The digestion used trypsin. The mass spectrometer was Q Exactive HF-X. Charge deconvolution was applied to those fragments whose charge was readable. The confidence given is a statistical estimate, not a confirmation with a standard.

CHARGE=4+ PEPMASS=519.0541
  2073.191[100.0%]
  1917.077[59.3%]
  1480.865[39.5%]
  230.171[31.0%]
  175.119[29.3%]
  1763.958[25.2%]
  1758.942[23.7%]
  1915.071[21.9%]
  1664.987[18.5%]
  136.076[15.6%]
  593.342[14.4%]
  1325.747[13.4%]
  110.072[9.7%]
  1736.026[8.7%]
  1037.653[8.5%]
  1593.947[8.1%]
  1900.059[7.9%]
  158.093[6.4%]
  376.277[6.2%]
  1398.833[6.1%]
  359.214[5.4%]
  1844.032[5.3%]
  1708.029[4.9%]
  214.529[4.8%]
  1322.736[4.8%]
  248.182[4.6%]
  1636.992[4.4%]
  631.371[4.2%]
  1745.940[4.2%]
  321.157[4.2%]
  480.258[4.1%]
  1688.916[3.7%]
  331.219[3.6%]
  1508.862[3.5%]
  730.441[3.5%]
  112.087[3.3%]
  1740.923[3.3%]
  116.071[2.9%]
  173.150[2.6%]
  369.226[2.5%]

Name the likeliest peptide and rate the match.
[+229.1629]-EK[+229.1629]YEK[+229.1629]DIAAYR 0.99

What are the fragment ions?
175.119 is y1; 480.258 is y4; 593.342 is y5; 359.214 is b1; 1480.865 is b6; 1593.947 is b7; 1664.987 is b8; 1736.026 is b9; 158.093 is y1-NH3; 321.157 is y2-NH3; 331.219 is a1; 1636.992 is a8; 1708.029 is a9; 2073.191 is parent; 112.087 is immonium R-NH3; 136.076 is immonium Y; 230.171 is intact tag

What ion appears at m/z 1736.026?
That's b9 at m/z 1736.026, in other words the first 9 residues (EKYEKDIAA), charge 1+.